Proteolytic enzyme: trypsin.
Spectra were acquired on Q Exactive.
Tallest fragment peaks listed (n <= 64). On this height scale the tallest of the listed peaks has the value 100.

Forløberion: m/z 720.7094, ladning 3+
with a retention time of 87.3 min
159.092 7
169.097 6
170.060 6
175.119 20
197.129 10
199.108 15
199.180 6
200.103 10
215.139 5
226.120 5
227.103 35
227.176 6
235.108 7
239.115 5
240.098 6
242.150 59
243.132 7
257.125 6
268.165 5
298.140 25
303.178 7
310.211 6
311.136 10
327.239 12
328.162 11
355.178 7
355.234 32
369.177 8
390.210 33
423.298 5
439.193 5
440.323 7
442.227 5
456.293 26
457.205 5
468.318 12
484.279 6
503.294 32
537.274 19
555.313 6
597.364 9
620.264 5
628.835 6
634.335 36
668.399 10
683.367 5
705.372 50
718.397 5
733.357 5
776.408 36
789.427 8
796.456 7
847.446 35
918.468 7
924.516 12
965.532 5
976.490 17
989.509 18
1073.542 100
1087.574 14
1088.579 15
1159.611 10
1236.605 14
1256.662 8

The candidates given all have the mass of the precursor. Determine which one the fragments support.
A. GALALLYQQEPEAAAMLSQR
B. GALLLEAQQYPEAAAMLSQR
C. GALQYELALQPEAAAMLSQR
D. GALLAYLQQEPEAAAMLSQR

Choice B (GALLLEAQQYPEAAAMLSQR). Totals of matched b and y ions: 13 for A, 20 for B, 13 for C and 14 for D.

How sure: near certain
Matched peaks: 175.119 [y(1)], 199.108 [internal-PE-CO], 199.180 [internal-LL-CO], 200.103 [internal-AQ], 215.139 [internal-LE-CO], 227.103 [internal-PE], 227.176 [internal-LL], 242.150 [b(3)], 243.132 [internal-LE], 257.125 [internal-QQ], 298.140 [internal-PEA], 303.178 [y(2)], 327.239 [a(4)], 328.162 [internal-AQQ], 355.234 [b(4)], 369.177 [internal-PEAA], 390.210 [y(3)], 440.323 [a(5)], 442.227 [internal-LEAQ], 457.205 [internal-EAQQ], 468.318 [b(5)], 503.294 [y(4)], 537.274 [y(10)^2], 597.364 [b(6)], 634.335 [y(5)], 668.399 [b(7)], 705.372 [y(6)], 776.408 [y(7)], 796.456 [b(8)], 847.446 [y(8)], 924.516 [b(9)], 976.490 [y(9)], 1073.542 [y(10)], 1087.574 [b(10)], 1088.579 [b(10) 13C], 1236.605 [y(11)]